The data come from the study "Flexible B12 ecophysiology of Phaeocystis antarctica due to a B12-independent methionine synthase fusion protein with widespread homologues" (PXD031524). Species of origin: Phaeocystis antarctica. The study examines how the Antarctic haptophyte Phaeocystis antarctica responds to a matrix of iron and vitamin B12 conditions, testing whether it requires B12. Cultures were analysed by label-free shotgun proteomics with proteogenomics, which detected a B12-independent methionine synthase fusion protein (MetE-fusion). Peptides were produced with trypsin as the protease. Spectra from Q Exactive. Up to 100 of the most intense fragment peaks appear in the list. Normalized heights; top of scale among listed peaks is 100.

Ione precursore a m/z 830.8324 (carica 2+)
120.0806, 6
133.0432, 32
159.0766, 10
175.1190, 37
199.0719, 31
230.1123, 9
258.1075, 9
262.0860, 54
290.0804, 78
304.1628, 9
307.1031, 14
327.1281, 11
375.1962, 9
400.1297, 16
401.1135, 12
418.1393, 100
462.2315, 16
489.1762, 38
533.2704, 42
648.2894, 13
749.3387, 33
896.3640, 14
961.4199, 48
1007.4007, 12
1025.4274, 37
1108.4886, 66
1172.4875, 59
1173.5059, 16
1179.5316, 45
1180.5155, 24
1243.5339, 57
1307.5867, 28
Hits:
1) C[Carbamidomethyl]EQAFEM[Oxidation]TDASAER (99%)
Calculated mass: 1659.6505 Da
Protein: aconitate hydratase (PANT1444_LOCUS17584, A0A7S0HWX6)
Protein positions: 624-637
Order not fixed by the main ion series: C1-E2
Peak annotations: 175.1190 -> y1 | 304.1628 -> y2 | 375.1962 -> y3 | 462.2315 -> y4 | 533.2704 -> y5 | 648.2894 -> y6 | 749.3387 -> y7 | 896.3640 -> y8 | 1025.4274 -> y9 | 1172.4875 -> y10 | 1243.5339 -> y11 | 290.0804 -> b2 | 418.1393 -> b3 | 489.1762 -> b4 | 961.4199 -> y9-64 | 1007.4007 -> y9-18 | 1108.4886 -> y10-64 | 1179.5316 -> y11-64 | 1307.5867 -> y12-64 | 400.1297 -> b3-18 | 401.1135 -> b3-17 | 133.0432 -> a1 | 262.0860 -> a2 | 159.0766 -> int. AS | 230.1123 -> int. ASA | 258.1075 -> int. EQ | 120.0806 -> Imm-F